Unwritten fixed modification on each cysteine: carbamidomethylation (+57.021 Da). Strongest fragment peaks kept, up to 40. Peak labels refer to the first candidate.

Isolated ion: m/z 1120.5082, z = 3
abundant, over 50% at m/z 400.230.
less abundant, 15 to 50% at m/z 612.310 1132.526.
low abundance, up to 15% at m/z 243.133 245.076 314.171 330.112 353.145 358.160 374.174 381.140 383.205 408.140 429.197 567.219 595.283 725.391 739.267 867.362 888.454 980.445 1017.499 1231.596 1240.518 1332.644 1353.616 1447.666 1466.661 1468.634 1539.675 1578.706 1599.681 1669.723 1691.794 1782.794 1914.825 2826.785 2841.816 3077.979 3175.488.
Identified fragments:
400.230: y3 +PQR
612.310: y5 +PD
725.391: y6 +I
888.454: y7 +Y
1017.499: y8 +E
1132.526: y9 +D
1231.596: y10 +V
1332.644: y11 +T
1447.666: y12 +D
1578.706: y13 +M
1691.794: y14 +L
314.171: b3 +ALE
429.197: b4 +D
1539.675: b14
383.205: y3-17
595.283: y5-17
243.133: int. LE
245.076: int. ED
358.160: int. LED
374.174: int. IME
381.140: int. PN(-17.03)GE
408.140: int. DEY
567.219: int. PN(-17.03)GEW
Possible identities:
1) ALEDPN(-17.03)GEWGDKIMELMDTVDEYIPDPQR - 60%
Measured neutral mass: 3358.503 Da

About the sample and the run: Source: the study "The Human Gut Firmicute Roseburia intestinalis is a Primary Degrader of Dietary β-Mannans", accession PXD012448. The specimen is from Roseburia intestinalis L1-82. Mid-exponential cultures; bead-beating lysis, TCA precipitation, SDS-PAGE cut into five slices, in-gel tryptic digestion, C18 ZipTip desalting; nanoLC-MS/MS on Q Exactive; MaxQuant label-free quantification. Conditions of this sample: strain: L1-82; genome: PRJNA30005; medium: YCFA with 0.5% glucose; time: mid-exponential phase. Digestion was done with trypsin. Fragment spectra were generated by HCD and measured on Q Exactive.